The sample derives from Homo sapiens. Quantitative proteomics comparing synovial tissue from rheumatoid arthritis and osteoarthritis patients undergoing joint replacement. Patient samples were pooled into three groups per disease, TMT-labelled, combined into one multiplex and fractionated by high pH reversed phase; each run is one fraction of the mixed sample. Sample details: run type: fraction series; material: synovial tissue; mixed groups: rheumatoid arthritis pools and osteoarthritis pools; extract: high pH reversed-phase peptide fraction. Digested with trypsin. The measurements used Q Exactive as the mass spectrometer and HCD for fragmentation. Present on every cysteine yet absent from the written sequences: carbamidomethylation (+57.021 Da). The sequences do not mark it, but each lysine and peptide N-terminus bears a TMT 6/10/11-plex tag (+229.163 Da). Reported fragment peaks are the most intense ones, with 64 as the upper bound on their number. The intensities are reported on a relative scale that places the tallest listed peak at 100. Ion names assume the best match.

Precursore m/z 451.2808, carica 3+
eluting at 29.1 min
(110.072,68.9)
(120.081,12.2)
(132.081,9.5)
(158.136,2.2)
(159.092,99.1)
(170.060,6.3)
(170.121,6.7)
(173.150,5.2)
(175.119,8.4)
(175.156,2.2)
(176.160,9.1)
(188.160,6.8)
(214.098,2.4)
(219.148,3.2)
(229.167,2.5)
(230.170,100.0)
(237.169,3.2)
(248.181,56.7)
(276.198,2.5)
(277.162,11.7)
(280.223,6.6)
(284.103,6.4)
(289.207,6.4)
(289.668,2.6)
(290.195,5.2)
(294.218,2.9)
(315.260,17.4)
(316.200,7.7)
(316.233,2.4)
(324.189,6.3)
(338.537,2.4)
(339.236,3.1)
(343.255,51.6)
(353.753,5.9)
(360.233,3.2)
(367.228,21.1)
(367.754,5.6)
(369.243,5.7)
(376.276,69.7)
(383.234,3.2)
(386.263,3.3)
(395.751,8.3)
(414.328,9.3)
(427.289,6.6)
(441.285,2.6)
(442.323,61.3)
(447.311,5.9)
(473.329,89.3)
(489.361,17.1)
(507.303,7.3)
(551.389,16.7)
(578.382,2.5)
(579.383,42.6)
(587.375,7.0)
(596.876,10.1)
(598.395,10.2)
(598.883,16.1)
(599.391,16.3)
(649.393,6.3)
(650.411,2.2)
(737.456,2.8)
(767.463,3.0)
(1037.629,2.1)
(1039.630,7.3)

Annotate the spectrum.
tag ion (230.170) | imm W (159.092) | y(2) (473.329) | y(1) (376.276) | imm H (110.072) | b(2) (442.323) | b(1) (343.255) | b(3) (579.383) | a(1) (315.260) | a(3) (551.389) | a(2) (414.328) | y(3) (587.375) | b(3)^2 (290.195) | y(2)^2 (237.169) | b(4)^2 (383.234)

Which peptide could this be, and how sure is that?
LVHWNPK
Estimated probability: 95%

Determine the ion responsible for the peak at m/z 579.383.
That's b(3) at m/z 579.383, in other words the first 3 residues (LVH), charge 1+.

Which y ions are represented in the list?
y1, y2 and y3.

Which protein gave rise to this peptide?
Carbonic anhydrase 3 (CA3, P07451), residues 120 to 126.